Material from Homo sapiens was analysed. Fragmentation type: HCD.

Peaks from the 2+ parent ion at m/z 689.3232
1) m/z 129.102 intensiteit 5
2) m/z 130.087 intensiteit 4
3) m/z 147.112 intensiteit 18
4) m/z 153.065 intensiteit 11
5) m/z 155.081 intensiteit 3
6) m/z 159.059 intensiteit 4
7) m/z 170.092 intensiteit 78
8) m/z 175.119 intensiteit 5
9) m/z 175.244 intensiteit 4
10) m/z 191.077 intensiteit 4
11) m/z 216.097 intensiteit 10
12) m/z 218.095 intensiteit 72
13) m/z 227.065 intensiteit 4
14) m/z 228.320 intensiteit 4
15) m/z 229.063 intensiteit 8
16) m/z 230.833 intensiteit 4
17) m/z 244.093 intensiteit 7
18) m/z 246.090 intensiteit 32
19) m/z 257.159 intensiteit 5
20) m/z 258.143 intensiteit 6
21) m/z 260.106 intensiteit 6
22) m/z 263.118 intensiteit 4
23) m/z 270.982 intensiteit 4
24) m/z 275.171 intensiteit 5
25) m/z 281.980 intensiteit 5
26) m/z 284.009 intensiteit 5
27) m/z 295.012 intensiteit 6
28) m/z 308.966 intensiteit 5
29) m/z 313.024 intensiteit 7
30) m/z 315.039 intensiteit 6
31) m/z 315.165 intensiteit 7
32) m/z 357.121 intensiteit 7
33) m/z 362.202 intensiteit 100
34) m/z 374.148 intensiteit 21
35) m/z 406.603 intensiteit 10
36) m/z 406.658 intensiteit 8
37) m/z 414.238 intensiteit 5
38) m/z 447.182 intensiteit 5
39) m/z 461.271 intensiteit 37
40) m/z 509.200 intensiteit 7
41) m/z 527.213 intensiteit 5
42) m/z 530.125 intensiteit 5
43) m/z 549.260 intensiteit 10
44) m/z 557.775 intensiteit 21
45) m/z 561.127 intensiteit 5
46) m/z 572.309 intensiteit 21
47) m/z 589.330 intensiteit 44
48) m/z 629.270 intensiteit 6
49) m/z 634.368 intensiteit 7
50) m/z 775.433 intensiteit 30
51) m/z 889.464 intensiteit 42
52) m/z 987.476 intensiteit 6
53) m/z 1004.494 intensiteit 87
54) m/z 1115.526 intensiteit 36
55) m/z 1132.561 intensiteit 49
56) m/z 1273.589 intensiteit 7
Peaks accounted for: y1 +K (147.112), y2 +Q (275.171), y3 +S (362.202), y4 +V (461.271), y5 +Q (589.330), y7 +SV (775.433), y8 +N (889.464), y9 +D (1004.494), y10 +Q (1132.561), b2 +NM (246.090), b3 +Q (374.148), y1-H2O (129.102), y1-NH3 (130.087), y2-H2O (257.159), y2-NH3 (258.143), y5-NH3 (572.309), y9-NH3 (987.476), y10-NH3 (1115.526), y10-H2O 2+ (557.775), b2-NH3 (229.063), b3-NH3 (357.121), a2 (218.095), internal-SQ (216.097), internal-QD (244.093), internal-MQ (260.106), internal-SVQ (315.165)
Leading candidate: NMQDNSVQVSQK (99%)
Modifications: none
Molecular formula: C54H92N18O22S
Calculated monoisotopic mass: 1376.6354 Da
Error: -2.6 ppm
Explained intensity: 74%
Source protein: Glypican-4 (GPC4, O75487)
Residues: 325-336
Protein's organism: Homo sapiens
Order taken from the database: N1-M2, S6-V7